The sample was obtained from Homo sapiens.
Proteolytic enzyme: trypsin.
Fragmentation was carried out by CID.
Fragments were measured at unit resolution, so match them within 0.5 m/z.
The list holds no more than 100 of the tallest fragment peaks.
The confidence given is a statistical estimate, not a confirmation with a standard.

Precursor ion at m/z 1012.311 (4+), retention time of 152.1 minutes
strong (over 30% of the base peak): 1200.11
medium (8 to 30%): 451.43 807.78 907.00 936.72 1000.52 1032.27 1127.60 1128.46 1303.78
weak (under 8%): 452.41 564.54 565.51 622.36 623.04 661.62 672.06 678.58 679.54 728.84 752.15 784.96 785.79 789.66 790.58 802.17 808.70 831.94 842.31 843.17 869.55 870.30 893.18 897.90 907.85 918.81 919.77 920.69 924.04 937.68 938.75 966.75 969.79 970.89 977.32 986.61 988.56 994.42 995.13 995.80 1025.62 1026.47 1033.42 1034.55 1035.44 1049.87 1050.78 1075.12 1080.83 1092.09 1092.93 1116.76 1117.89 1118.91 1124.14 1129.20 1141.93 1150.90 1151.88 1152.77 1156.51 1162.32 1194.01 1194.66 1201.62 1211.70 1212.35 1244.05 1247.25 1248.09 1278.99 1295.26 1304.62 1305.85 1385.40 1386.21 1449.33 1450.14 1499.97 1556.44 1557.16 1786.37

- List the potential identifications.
  #1 [+304.2071]-YIK[+304.2071]DDVILNEPSADAPAALYQTIEENIK[+304.2071] [0.99]

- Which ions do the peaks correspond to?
  451.43,y1
452.41,y1 13C
564.54,y2
565.51,y2 13C
678.58,y3
679.54,y3 13C
807.78,y4
808.70,y4 13C
842.31,b9 2+
907.00,b10 2+
936.72,y5
937.68,y5 13C
995.80,b3-H2O
1049.87,y6
1050.78,y6 13C
1127.60,b15 2+
1150.90,y7
1151.88,y7 13C

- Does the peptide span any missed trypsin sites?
  The count is 1, after K3.